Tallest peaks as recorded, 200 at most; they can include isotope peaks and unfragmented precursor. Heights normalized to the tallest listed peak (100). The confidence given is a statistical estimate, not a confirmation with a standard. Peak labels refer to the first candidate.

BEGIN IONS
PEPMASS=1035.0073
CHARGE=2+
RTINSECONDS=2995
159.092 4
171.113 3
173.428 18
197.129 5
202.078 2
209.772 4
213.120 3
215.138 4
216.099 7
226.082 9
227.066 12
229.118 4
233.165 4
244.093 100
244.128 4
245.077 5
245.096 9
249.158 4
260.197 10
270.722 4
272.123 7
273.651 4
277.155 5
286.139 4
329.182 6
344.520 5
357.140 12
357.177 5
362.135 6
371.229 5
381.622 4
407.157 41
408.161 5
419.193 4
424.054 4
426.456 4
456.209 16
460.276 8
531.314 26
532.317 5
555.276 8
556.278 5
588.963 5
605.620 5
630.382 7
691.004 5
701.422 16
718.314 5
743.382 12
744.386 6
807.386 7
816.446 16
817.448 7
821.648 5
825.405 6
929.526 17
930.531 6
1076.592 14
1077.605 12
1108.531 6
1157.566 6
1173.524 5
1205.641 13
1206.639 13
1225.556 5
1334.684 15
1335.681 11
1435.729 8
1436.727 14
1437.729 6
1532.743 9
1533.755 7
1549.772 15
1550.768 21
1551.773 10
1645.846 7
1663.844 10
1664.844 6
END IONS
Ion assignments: y2 +LK (260.197), y4 +AE (460.276), y5 +A (531.314), y6 +V (630.382), y7 +A (701.422), y8 +D (816.446), y9 +I (929.526), y10 +F (1076.592), y11 +E (1205.641), y12 +E (1334.684), y13 +T (1435.729), y14 +N (1549.772), b2 +DQ (244.093), b3 +Y (407.157), y3-H2O (371.229), y14-NH3 (1532.743), y15-NH3 (1645.846), b2-H2O (226.082), b2-NH3 (227.066), a2 (216.099), internal AV (171.113), internal ID (229.118), internal YL-CO (249.158), internal AAE (272.123), internal YL (277.155), internal DAV (286.139), internal LNT (329.182), internal DAVA (357.177), b2 isotope (245.096), b3 isotope (408.161), y5 isotope (532.317), y8 isotope (817.448), y9 isotope (930.531), y10 isotope (1077.605), y11 isotope (1206.639), y12 isotope (1335.681), y13 isotope (1436.727), y13 2nd isotope (1437.729), y14-NH3 isotope (1533.755), y14 isotope (1550.768), y14 2nd isotope (1551.773)
Candidate: DQYLNTEEFIDAVAAELK
Confidence: 99%
Molecular formula: C92H141N21O33; Theoretical neutral mass: 2068.0001 Da; Mass error: -0.0 ppm; Neutral mass: 2068.000 Da

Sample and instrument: The protease here was trypsin. How were the spectra acquired? On Orbitrap Fusion, using HCD.